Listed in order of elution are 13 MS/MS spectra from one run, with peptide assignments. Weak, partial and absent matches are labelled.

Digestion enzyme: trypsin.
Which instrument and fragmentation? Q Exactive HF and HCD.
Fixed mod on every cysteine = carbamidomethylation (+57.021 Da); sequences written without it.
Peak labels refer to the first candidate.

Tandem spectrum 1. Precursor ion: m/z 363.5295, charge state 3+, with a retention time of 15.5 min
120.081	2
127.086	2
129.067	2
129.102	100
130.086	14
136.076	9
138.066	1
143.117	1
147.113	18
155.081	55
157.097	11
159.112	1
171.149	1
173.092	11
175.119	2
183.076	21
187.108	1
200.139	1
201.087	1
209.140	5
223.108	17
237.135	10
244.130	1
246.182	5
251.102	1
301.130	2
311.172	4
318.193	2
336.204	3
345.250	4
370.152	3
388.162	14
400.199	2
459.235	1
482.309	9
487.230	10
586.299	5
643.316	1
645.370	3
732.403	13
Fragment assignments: 129.102 [y1-H2O], 130.086 [y1-NH3], 136.076 [imm(Y)], 147.113 [y1], 173.092 [a2], 183.076 [b2-H2O], 201.087 [b2], 244.130 [int(GVS)], 246.182 [y2], 336.204 [int(HVV)], 345.250 [y3], 370.152 [int(SYH-H2O)], 388.162 [int(SYH)], 400.199 [int(YHV)], 482.309 [y4], 487.230 [int(VSYH)], 645.370 [y5], 732.403 [y6]
Sequence: EAGVSYHVVK, confident, 99%

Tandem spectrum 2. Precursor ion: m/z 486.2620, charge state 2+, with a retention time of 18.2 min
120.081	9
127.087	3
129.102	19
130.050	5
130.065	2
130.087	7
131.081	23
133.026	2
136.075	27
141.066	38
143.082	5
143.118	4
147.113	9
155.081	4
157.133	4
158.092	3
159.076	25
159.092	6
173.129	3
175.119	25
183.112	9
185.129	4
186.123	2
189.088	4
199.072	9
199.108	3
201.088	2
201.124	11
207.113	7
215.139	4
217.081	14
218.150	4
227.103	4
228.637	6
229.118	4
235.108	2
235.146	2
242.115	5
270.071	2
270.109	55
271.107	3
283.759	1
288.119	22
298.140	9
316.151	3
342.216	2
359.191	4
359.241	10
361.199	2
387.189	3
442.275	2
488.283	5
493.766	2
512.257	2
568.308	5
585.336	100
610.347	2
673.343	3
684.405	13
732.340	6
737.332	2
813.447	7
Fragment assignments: 131.081 [a2], 141.066 [b2-H2O], 157.133 [int(AI-CO)], 158.092 [y1-NH3], 159.076 [b2], 175.119 [y1], 185.129 [int(AI)], 189.088 [int(SE-CO)], 199.072 [int(SE-H2O)], 199.108 [int(PE-CO)], 201.088 [int(EA)], 201.124 [int(EV-CO)], 217.081 [int(SE)], 227.103 [int(PE)], 229.118 [int(EV)], 270.109 [b3-H2O], 288.119 [b3], 298.140 [int(PEA)], 316.151 [int(SEV)], 342.216 [y3-NH3], 359.191 [a4], 359.241 [y3], 387.189 [b4], 488.283 [y4], 568.308 [y5-NH3], 585.336 [y5], 684.405 [y6], 813.447 [y7]
Sequence: ASEVPEAIR, confident, 99%

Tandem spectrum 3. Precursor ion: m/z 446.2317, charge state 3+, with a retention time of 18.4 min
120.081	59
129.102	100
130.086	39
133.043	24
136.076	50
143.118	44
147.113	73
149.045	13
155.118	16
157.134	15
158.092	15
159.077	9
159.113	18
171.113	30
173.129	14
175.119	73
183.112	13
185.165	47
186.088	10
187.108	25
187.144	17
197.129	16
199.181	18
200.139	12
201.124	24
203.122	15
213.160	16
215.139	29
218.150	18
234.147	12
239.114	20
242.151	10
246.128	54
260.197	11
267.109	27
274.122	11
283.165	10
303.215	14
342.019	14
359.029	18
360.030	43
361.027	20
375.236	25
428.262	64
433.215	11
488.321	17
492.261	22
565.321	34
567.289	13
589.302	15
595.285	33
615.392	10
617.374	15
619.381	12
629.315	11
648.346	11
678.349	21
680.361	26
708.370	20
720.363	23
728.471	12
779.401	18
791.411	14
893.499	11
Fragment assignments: 158.092 [y1-NH3], 175.119 [y1], 239.114 [a2], 267.109 [b2], 428.262 [y4-CH4SO], 492.261 [y4], 565.321 [y5-CH4SO], 567.289 [a6], 595.285 [b6], 629.315 [y5], 708.370 [b7], 893.499 [y9-CH4SO]
Sequence: HELSGALHGLM[Oxidation]R, fairly confident, 90%

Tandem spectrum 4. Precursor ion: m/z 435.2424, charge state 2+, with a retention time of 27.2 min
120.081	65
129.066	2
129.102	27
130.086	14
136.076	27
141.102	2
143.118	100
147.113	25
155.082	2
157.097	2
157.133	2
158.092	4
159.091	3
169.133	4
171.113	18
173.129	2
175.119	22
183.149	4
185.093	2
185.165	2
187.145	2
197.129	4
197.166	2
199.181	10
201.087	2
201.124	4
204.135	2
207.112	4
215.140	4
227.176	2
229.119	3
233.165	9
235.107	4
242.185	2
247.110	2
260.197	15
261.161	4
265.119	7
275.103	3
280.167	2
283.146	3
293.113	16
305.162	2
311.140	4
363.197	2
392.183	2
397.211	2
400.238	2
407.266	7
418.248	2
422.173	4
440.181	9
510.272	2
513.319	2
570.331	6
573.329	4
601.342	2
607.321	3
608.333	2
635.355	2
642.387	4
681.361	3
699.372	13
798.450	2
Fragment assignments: 120.081 [imm(F)], 129.102 [y1-H2O], 130.086 [y1-NH3], 136.076 [imm(Y)], 143.118 [a2], 147.113 [y1], 171.113 [b2], 201.124 [int(VE-CO)], 229.119 [int(VE)], 233.165 [int(FI-CO)], 242.185 [y2-H2O], 260.197 [y2], 261.161 [int(FI)], 265.119 [int(EY-CO)], 275.103 [int(EY-H2O)], 283.146 [int(YF-CO)], 293.113 [int(EY)], 311.140 [int(YF)], 392.183 [int(VEY)], 407.266 [y3], 422.173 [int(EYF-H2O)], 440.181 [int(EYF)], 570.331 [y4], 681.361 [y5-H2O], 699.372 [y5], 798.450 [y6]
Sequence: AVEYFIK, leaning, 70% / AVEYFLK, doubtful, 30%
Leucine and isoleucine cannot be told apart here.

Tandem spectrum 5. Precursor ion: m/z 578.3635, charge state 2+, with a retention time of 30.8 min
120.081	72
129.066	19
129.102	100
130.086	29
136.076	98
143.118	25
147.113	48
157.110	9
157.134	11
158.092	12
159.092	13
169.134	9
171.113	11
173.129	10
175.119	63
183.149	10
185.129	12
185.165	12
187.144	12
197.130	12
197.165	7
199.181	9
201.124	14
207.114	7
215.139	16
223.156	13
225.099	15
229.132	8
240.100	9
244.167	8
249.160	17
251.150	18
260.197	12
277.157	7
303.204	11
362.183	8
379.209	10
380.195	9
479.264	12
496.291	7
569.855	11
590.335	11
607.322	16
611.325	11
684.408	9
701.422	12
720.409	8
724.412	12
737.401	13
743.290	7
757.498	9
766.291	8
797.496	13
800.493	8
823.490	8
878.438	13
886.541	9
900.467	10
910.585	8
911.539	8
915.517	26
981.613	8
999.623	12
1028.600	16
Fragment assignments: 157.110 [y1-H2O], 158.092 [y1-NH3], 175.119 [y1], 229.132 [y2-NH3], 569.855 [precursor-NH3^2+], 684.408 [b6], 757.498 [y7], 797.496 [b7], 886.541 [y8], 910.585 [b8], 981.613 [b9], 999.623 [y9]
Sequence: RIEIATILAR, confident, 99%

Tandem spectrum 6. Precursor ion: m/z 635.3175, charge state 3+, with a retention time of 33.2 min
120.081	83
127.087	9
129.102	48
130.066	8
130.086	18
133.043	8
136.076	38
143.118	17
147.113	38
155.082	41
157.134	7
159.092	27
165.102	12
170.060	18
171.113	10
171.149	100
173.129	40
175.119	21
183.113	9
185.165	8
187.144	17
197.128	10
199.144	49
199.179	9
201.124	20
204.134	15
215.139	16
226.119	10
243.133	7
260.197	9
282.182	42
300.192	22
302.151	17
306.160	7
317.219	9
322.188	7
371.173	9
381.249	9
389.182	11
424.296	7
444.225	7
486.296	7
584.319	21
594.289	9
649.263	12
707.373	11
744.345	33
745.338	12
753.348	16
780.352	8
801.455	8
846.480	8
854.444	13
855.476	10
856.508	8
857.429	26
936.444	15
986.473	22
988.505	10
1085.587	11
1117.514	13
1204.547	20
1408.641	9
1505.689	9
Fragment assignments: 120.081 [imm(F)], 127.087 [int(PG-CO)], 129.102 [y1-H2O], 130.086 [y1-NH3], 133.043 [imm(C(cam))], 147.113 [y1], 155.082 [int(PG)], 171.149 [a2], 173.129 [int(VT-CO)], 183.113 [int(VT-H2O)], 197.128 [int(VP)], 199.144 [b2], 201.124 [int(VT)], 215.139 [int(EL-CO)], 243.133 [int(EL)], 282.182 [b3-H2O], 300.192 [b3], 302.151 [int(PGF)], 381.249 [b4-H2O], 389.182 [int(PGFS)], 584.319 [y6], 649.263 [int(PGFSME)], 744.345 [y7], 753.348 [y14^2+], 857.429 [y8], 986.473 [y9], 1117.514 [y10], 1204.547 [y11], 1408.641 [y13], 1505.689 [y14]
Sequence: VVTVPGFSMELCGGSHVK, confident, 99%

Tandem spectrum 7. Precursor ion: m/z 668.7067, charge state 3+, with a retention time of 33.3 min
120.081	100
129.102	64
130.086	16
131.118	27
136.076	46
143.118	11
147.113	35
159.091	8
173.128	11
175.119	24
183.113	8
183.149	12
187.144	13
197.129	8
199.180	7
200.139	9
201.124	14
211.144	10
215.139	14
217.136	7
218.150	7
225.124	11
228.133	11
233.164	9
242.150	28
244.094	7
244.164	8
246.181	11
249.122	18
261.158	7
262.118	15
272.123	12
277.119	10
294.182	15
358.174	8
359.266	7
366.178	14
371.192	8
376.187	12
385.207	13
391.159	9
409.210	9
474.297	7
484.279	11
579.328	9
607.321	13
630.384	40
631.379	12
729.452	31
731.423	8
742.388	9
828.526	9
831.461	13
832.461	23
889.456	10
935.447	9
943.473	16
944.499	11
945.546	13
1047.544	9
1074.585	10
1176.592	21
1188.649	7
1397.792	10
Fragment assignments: 129.102 [y1-H2O], 130.086 [y1-NH3], 147.113 [y1], 225.124 [b2-NH3], 242.150 [b2], 246.181 [y2], 272.123 [int(GVD)], 359.266 [y3], 366.178 [int(VEH)], 371.192 [int(VGVD)], 385.207 [int(EVVG)], 474.297 [y4], 579.328 [a5], 607.321 [b5], 630.384 [y6], 729.452 [y7], 828.526 [y8], 1047.544 [b9], 1176.592 [b10], 1397.792 [y13]
Sequence: LQVEHPITEEVVGVDLVK, confident, 99%

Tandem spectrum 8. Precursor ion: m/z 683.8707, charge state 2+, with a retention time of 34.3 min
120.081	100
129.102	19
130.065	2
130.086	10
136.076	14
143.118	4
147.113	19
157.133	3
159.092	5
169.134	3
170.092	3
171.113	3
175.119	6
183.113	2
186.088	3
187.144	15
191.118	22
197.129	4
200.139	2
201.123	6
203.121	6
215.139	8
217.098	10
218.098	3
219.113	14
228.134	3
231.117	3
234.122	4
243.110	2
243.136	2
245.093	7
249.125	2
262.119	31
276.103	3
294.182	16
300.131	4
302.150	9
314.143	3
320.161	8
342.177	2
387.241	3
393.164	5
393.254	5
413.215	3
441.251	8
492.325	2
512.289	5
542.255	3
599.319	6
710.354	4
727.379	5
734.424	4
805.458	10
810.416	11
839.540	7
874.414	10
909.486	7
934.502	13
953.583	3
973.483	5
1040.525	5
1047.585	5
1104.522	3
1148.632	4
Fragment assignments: 120.081 [imm(F)], 129.102 [y1-H2O], 130.086 [y1-NH3], 147.113 [y1], 186.088 [int(AN)], 187.144 [int(TL-CO)], 191.118 [a2], 197.129 [int(TL-H2O)], 200.139 [int(QV-CO)], 215.139 [int(TL)], 219.113 [b2], 228.134 [int(QV)], 243.110 [int(NQ)], 243.136 [int(LE)], 249.125 [int(FT)], 294.182 [y2], 302.150 [b3-H2O], 320.161 [b3], 342.177 [int(NQV)], 393.254 [y3], 413.215 [int(ANQV)], 734.424 [y6], 805.458 [y7], 934.502 [y8], 1047.585 [y9], 1148.632 [y10]
Sequence: AFTLEANQVVFK, confident, 99%
Looks chimeric with: FNMVM[Oxidation]QSAFFK, charge 2, m/z 683.32; its peaks: 262.119 [b2], 441.251 [y3], 512.289 [y4], 599.319 [y5], 727.379 [y6], 874.414 [y7], 973.483 [y8], 1104.522 [y9]

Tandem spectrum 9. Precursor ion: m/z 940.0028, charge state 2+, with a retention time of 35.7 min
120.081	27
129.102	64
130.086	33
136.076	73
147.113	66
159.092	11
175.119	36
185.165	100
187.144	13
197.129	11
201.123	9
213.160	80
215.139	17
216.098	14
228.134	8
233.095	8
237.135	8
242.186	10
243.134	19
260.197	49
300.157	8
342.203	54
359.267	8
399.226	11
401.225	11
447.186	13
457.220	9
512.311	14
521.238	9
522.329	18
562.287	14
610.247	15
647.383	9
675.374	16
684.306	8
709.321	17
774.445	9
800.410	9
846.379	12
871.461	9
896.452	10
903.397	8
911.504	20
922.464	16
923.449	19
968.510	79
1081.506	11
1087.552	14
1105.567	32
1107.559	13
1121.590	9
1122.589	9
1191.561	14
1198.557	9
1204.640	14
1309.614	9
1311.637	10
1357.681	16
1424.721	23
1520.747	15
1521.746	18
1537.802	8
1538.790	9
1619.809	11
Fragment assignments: 129.102 [y1-H2O], 130.086 [y1-NH3], 136.076 [imm(Y)], 147.113 [y1], 185.165 [a2], 213.160 [b2], 215.139 [int(IE-CO)], 237.135 [int(VH)], 242.186 [y2-H2O], 243.134 [int(IE)], 260.197 [y2], 300.157 [int(ELG)], 342.203 [b3], 359.267 [y3], 447.186 [int(PAYD)], 457.220 [int(GYVH)], 512.311 [b5], 522.329 [y4], 675.374 [b6], 709.321 [int(PAYDYV)], 774.445 [b7], 800.410 [y6], 871.461 [y7], 911.504 [b8], 968.510 [y8], 1087.552 [y9-H2O], 1105.567 [y9], 1204.640 [y10], 1357.681 [b12], 1424.721 [y12], 1520.747 [b13], 1521.746 [b13 M+1], 1537.802 [y13], 1619.809 [b14]
Sequence: VIELGYVHPAYDYVLK, confident, 99%

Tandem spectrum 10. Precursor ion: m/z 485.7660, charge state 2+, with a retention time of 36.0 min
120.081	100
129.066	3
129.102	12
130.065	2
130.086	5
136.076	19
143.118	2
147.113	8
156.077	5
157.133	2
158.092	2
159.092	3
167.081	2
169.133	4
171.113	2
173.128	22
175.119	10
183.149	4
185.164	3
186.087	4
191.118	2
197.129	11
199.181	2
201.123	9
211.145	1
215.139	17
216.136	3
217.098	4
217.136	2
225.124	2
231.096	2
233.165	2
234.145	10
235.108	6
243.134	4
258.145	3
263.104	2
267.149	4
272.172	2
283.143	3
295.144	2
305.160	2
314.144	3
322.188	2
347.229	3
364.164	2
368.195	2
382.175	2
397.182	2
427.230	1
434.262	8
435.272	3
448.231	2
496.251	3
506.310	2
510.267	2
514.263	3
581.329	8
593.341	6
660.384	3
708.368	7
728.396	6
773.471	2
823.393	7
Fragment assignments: 120.081 [imm(F)], 129.102 [y1-H2O], 130.086 [y1-NH3], 147.113 [y1], 173.128 [int(SL-CO)], 201.123 [int(SL)], 215.139 [a2], 216.136 [y2-H2O], 217.098 [int(FS-H2O)], 225.124 [b2-H2O], 234.145 [y2], 235.108 [int(FS)], 243.134 [b2], 267.149 [int(FF-CO)], 295.144 [int(FF)], 347.229 [y3], 364.164 [int(FFS-H2O)], 382.175 [int(FFS)], 434.262 [y4], 581.329 [y5], 728.396 [y6]
Sequence: ELFFSLSK, confident, 99%

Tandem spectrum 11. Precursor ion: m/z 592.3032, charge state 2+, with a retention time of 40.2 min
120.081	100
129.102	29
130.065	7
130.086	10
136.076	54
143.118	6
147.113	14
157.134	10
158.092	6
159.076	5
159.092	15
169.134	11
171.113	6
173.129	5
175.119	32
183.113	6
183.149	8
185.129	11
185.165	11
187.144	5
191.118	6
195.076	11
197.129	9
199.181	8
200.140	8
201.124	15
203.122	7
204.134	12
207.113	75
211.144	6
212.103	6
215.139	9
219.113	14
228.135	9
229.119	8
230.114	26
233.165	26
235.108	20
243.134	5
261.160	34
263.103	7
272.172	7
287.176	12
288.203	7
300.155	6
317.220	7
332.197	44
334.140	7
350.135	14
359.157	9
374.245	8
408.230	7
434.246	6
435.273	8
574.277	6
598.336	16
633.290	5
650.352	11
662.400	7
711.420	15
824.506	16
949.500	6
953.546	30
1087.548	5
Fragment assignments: 120.081 [imm(F)], 129.102 [y1-H2O], 130.086 [y1-NH3], 147.113 [y1], 204.134 [y2], 207.113 [a2], 235.108 [b2], 300.155 [int(DAI)], 317.220 [y3], 334.140 [int(FDA)], 350.135 [b3], 650.352 [y6], 949.500 [y9]
Sequence: SFDAIADFIGK, confident, 99%

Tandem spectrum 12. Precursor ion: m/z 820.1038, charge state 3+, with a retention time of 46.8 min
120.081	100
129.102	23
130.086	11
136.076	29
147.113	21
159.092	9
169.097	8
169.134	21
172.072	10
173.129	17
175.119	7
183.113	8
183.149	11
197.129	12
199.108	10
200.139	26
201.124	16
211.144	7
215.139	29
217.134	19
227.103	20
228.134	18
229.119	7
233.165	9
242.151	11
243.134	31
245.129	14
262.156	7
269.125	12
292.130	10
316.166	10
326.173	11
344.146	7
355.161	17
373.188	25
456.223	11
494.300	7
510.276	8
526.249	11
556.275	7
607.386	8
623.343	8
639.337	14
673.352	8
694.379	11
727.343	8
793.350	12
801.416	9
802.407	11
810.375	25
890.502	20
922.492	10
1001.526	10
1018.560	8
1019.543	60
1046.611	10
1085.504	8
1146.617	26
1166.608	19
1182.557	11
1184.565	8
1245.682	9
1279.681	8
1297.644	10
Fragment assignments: 120.081 [imm(F)], 129.102 [y1-H2O], 130.086 [y1-NH3], 147.113 [y1], 172.072 [b2], 228.134 [int(VGA)], 242.151 [int(LAG)], 269.125 [b3], 607.386 [y5], 623.343 [y12^2+], 639.337 [b7], 673.352 [int(PDFTLV)], 890.502 [y8], 1001.526 [y9-NH3], 1018.560 [y9], 1146.617 [y11], 1245.682 [y12]
Sequence: GNPVSLAGEFIQVGAQAPDFTLVK, fairly confident, 90%

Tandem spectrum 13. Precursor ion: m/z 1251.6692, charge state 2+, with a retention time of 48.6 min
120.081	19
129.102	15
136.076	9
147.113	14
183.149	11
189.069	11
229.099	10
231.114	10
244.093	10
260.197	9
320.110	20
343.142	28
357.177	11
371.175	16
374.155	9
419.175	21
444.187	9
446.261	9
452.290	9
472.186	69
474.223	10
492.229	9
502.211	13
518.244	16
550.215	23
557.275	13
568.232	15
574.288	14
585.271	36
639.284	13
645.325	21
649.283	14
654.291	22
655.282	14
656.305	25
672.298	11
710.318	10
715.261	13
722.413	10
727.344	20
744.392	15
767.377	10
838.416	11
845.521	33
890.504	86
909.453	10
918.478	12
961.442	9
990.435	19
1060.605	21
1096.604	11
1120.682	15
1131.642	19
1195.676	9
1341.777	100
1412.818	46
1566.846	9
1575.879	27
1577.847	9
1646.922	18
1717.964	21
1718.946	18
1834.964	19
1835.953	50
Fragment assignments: 129.102 [y1-H2O], 136.076 [imm(Y)], 147.113 [y1], 343.142 [int(PMN)], 357.177 [int(NEI)], 446.261 [y4], 452.290 [int(PIAGL)], 472.186 [int(PMNE)], 574.288 [int(PAYLE)], 585.271 [int(PMNEI)], 645.325 [int(PAYLEA)], 654.291 [b6-H2O], 655.282 [b6-NH3], 656.305 [int(PMNEIA)], 672.298 [b6], 722.413 [y6], 767.377 [b7-H2O], 838.416 [b8-H2O], 890.504 [y8], 909.453 [b9-H2O], 1060.605 [y10], 1131.642 [y11], 1341.777 [y13], 1412.818 [y14], 1575.879 [y15], 1646.922 [y16], 1717.964 [y17]
Sequence: SLPMNEIAAYAPIAGLPAYLEAVK, confident, 99%